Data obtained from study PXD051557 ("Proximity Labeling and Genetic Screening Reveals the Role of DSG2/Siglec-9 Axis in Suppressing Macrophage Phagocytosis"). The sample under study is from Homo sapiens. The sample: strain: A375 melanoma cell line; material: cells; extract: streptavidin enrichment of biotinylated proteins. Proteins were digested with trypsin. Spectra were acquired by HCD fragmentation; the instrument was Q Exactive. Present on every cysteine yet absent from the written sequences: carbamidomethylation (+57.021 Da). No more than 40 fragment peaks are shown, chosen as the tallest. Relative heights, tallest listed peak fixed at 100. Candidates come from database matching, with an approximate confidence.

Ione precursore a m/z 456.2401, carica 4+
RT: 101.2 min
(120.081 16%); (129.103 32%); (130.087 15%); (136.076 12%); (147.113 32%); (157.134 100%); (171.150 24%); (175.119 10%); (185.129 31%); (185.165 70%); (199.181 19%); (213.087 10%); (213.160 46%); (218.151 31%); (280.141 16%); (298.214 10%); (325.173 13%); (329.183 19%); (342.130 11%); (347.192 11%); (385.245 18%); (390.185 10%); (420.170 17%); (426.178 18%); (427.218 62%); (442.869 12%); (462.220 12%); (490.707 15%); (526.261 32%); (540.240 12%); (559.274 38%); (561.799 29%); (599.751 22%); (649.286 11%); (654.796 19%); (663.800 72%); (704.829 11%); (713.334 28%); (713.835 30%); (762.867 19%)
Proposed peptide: ALIVVPYAEGVIPDEAK, carrying a calcium ion in place of two protons (+37.947 Da) at an undetermined site
Certainty: 0.90
Protein match: Serine/arginine-rich splicing factor 11 (SRSF11, Q05519) | Neutral mass: 1820.931 Da
Annotated peaks:
m/z 147.11: y1
m/z 218.15: y2
m/z 347.19: y3
m/z 462.22: y4
m/z 559.27: y5
m/z 280.14: y5++
m/z 663.80: y12++
m/z 713.33: y13++
m/z 762.87: y14++
m/z 185.13: b2
m/z 298.21: b3
m/z 129.10: y1-H2O
m/z 130.09: y1-NH3
m/z 329.18: y3-H2O
m/z 654.80: y12-H2O++
m/z 157.13: a2
m/z 185.17: internal IV-CO
m/z 213.09: internal PD
m/z 213.16: internal IV
m/z 342.13: internal PDE
m/z 136.08: imm Y
m/z 713.84: y13++ 13C